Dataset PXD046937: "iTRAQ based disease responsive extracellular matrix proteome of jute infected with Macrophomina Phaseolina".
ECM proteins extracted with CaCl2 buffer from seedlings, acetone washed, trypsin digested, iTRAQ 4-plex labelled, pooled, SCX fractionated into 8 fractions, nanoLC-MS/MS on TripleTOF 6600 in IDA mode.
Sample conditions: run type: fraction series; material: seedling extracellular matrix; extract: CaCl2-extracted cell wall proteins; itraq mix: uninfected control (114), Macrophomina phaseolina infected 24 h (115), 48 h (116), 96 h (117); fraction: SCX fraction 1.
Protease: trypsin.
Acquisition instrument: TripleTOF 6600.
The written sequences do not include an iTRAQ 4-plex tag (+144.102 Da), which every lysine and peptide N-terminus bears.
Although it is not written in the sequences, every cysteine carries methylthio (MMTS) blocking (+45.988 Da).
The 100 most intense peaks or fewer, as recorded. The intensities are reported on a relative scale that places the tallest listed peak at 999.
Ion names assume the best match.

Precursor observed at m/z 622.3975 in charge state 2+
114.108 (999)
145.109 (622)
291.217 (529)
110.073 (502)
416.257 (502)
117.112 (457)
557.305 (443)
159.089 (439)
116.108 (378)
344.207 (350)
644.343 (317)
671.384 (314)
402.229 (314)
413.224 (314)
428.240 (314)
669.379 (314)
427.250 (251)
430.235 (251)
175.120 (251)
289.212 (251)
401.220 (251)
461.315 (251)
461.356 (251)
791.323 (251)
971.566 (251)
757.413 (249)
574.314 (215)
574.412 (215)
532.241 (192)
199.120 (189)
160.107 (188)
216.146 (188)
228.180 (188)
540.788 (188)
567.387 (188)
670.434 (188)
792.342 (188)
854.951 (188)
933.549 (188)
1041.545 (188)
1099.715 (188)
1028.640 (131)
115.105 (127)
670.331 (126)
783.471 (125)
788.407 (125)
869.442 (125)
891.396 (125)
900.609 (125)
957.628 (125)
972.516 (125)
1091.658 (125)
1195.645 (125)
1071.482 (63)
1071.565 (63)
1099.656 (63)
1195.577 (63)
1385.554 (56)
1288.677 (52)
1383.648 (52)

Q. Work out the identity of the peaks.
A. [(291.217, "y(1)"), (461.315, "y(3)"), (574.412, "y(4)"), (900.609, "y(8)"), (957.628, "y(9)"), (1028.640, "y(10)"), (216.146, "b(1)"), (344.207, "b(3)"), (401.220, "b(4)"), (783.471, "b(8)"), (145.109, "tag ion"), (114.108, "tag reporter"), (115.105, "tag reporter"), (116.108, "tag reporter"), (117.112, "tag reporter")]

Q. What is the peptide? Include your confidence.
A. {"AAGGVGLIVAK": "very strong, 99%"}

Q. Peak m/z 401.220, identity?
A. What appears at m/z 401.220 is b(4), namely the first 4 residues (AAGG), charge 1+.

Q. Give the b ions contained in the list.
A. b1, b3, b4 and b8.

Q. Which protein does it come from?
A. Peptidase S8/S53 domain-containing protein (COLO4_10836, A0A1R3K6R4), residues 425 to 435.